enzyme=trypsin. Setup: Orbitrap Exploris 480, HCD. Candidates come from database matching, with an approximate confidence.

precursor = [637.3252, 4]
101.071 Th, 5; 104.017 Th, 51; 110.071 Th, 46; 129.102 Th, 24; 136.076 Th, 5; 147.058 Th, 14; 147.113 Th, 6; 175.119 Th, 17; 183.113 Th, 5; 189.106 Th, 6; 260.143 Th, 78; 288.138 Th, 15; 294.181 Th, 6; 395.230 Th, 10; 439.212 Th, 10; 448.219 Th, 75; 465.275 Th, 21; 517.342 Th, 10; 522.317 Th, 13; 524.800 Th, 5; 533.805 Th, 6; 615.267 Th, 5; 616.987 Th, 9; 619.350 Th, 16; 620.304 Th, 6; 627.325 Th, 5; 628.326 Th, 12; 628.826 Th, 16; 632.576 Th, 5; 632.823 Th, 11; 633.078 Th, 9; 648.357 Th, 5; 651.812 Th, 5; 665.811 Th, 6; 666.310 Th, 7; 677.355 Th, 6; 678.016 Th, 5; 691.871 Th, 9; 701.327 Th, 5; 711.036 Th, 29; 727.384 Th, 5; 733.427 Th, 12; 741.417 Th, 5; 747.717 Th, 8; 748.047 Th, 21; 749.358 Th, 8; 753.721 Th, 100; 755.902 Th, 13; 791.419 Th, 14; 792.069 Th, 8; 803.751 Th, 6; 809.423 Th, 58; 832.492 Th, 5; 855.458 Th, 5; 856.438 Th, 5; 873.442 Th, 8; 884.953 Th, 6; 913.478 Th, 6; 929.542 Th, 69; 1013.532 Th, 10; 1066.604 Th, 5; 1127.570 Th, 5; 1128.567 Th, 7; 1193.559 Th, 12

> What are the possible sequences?
C(+71.04)IQTAREYGASASAHPVTDTLKR (fairly high)

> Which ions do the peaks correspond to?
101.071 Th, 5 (immonium Q); 104.017 Th, 51 (none); 110.071 Th, 46 (immonium H); 129.102 Th, 24 (none); 136.076 Th, 5 (immonium Y); 147.058 Th, 14 (a_1); 147.113 Th, 6 (none); 175.119 Th, 17 (y_1); 183.113 Th, 5 (none); 189.106 Th, 6 (none); 260.143 Th, 78 (a_2); 288.138 Th, 15 (b_2); 294.181 Th, 6 (none); 395.230 Th, 10 (none); 439.212 Th, 10 (none); 448.219 Th, 75 (none); 465.275 Th, 21 (y_8²⁺); 517.342 Th, 10 (y_4); 522.317 Th, 13 (none); 524.800 Th, 5 (y_9-H2O²⁺); 533.805 Th, 6 (y_9²⁺); 615.267 Th, 5 (none); 616.987 Th, 9 (none); 619.350 Th, 16 (none); 620.304 Th, 6 (none); 627.325 Th, 5 (none); 628.326 Th, 12 (none); 628.826 Th, 16 (none); 632.576 Th, 5 (none); 632.823 Th, 11 (parent-H2O⁴⁺); 633.078 Th, 9 (parent-H2O⁴⁺+i); 648.357 Th, 5 (y_12²⁺); 651.812 Th, 5 (none); 665.811 Th, 6 (none); 666.310 Th, 7 (none); 677.355 Th, 6 (y_19³⁺); 678.016 Th, 5 (none); 691.871 Th, 9 (y_13²⁺); 701.327 Th, 5 (none); 711.036 Th, 29 (y_20³⁺); 727.384 Th, 5 (none); 733.427 Th, 12 (y_6); 741.417 Th, 5 (none); 747.717 Th, 8 (none); 748.047 Th, 21 (none); 749.358 Th, 8 (none); 753.721 Th, 100 (y_21³⁺); 755.902 Th, 13 (y_15²⁺); 791.419 Th, 14 (y_22³⁺); 792.069 Th, 8 (none); 803.751 Th, 6 (none); 809.423 Th, 58 (none); 832.492 Th, 5 (y_7); 855.458 Th, 5 (none); 856.438 Th, 5 (none); 873.442 Th, 8 (none); 884.953 Th, 6 (none); 913.478 Th, 6 (none); 929.542 Th, 69 (y_8); 1013.532 Th, 10 (none); 1066.604 Th, 5 (y_9); 1127.570 Th, 5 (none); 1128.567 Th, 7 (none); 1193.559 Th, 12 (none)